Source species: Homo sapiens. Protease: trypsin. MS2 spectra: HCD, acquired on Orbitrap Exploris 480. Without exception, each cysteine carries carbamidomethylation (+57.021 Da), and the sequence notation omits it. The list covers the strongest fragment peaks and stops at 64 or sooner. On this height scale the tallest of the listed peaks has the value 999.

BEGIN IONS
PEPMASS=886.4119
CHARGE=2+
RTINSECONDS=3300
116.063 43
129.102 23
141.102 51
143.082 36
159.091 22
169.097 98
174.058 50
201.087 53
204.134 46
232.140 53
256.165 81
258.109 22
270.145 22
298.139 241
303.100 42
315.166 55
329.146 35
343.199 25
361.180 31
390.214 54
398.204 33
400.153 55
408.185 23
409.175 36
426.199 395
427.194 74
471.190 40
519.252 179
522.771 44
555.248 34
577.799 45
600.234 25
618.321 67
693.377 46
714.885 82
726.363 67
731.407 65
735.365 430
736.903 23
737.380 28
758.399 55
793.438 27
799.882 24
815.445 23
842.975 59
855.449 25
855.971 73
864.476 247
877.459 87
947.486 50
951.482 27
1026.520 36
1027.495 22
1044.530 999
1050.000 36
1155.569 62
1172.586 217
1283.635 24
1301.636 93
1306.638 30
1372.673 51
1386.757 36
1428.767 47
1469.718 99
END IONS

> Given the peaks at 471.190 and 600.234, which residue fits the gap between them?
Spacing 129.044 -> glutamate (E), residue mass 129.043.

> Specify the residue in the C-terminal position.
Arginine (R).

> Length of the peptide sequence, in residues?
16 residues.

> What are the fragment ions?
232.140: y2 +GR; 361.180: y3 +E; 519.252: y5 +SA; 618.321: y6 +V; 731.407: y7 +L; 947.486: y9 +SE; 1044.530: y10 +P; 522.771: y10^2; 1172.586: y11 +Q; 1301.636: y12 +E; 1372.673: y13 +A; 1469.718: y14 +P; 735.365: y14^2; 799.882: y15^2 +E; 174.058: b1 +[Acetyl]-M; 303.100: b2 +E; 400.153: b3 +P; 471.190: b4 +A; 600.234: b5 +E; 1026.520: y10-H2O; 1027.495: y10-NH3; 1155.569: y11-NH3; 577.799: y11-H2O^2; 726.363: y14-H2O^2; 141.102: internal PA-CO; 169.097: internal PA; 201.087: internal AE; 258.109: internal EQ; 298.139: internal EPA; 329.146: internal AEQ; 426.199: internal PAEQ

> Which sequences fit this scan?
#1 [Acetyl]-MEPAEQPSELVSAEGR, probability 99%

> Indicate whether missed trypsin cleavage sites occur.
Missed cleavages: none.

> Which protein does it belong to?
Guanine nucleotide exchange factor MSS4 (RABIF, P47224), residues 1 to 16.